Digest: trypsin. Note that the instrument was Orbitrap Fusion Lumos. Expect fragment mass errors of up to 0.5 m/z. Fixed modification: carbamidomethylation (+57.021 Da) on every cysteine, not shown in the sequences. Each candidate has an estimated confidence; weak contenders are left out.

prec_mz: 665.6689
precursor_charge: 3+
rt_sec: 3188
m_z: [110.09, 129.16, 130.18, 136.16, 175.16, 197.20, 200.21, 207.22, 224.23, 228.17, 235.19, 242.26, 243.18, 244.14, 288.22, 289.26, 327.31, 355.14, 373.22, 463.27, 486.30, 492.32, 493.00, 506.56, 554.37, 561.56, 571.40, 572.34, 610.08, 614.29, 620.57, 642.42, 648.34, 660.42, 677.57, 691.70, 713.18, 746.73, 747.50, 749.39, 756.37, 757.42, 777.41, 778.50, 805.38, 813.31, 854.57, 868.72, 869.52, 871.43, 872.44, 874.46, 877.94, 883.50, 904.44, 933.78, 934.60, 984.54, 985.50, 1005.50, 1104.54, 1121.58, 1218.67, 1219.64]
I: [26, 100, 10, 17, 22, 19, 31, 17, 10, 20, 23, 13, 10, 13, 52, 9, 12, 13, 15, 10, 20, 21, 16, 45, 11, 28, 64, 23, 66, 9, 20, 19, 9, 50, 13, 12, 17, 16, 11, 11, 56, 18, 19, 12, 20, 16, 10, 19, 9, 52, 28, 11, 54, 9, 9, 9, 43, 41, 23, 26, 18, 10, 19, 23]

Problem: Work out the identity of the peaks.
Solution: 175.16: y1, 288.22: y2, 571.40: y5, 642.42: y6, 756.37: y7, 871.43: y8, 984.54: y9, 493.00: y9(2+), 1121.58: y10, 561.56: y10(2+), 1218.67: y11, 610.08: y11(2+), 691.70: y12(2+), 242.26: b2, 486.30: b4, 614.29: b5, 777.41: b6, 874.46: b7, 506.56: b8(2+), 620.57: b10(2+), 677.57: b11(2+), 713.18: b12(2+), 854.57: b15(2+), 1104.54: y10-NH3, 224.23: b2-H2O, 749.39: a6, 110.09: immonium H, 136.16: immonium Y, 572.34: y5+i, 757.42: y7+i, 778.50: b6+i, 872.44: y8+i, 985.50: y9+i

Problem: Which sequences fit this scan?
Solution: KLEDQYPHLDNAPGEIR
Probability: 99%